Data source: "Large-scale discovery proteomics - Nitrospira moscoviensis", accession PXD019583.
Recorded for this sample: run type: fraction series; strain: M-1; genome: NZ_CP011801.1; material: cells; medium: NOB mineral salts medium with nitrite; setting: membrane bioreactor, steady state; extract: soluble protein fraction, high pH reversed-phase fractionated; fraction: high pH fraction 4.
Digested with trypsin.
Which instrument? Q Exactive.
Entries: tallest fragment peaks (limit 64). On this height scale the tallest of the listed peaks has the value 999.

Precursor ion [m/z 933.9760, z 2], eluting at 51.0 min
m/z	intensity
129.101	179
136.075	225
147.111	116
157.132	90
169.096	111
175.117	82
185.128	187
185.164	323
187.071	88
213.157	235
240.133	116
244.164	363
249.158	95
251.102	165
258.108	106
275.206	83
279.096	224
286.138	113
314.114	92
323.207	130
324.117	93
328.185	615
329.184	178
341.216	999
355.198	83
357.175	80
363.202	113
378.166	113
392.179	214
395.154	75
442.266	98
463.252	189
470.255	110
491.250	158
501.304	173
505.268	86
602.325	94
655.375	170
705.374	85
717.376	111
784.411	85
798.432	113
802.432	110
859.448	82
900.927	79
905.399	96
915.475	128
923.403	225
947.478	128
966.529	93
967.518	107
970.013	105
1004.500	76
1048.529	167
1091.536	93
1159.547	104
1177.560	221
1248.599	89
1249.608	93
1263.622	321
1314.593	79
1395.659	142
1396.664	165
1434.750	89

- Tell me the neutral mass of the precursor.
  By the relation M = (m/z − 1.00728) × 2, M is 1865.937 Da.

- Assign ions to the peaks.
  m/z 147.111: y1+
m/z 244.164: y2+
m/z 341.216: y3+
m/z 470.255: y4+
m/z 655.375: y6+
m/z 784.411: y7+
m/z 947.478: y8+
m/z 1048.529: y9+
m/z 1263.622: y11+
m/z 213.157: b2+
m/z 328.185: b3+
m/z 491.250: b4+
m/z 129.101: y1-H2O+
m/z 323.207: y3-H2O+
m/z 1159.547: y10-NH3+
m/z 185.164: a2+
m/z 463.252: a4+
m/z 187.071: EG internal
m/z 251.102: DY-CO internal
m/z 279.096: DY internal
m/z 355.198: KEP internal
m/z 378.166: VDY internal
m/z 392.179: DYL internal
m/z 136.075: immonium Y

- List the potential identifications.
  IVDYLSQTYEGKEPPK - very strong, 99%
Probable co-eluting peptide: LAEGVFASSSGGPGTEATVK, charge 2, m/z 932.96; its peaks: b2+ 185.128, y7+ 705.374, y9+ 859.448, y13+ 1177.560, y14+ 1248.599, y15+ 1395.659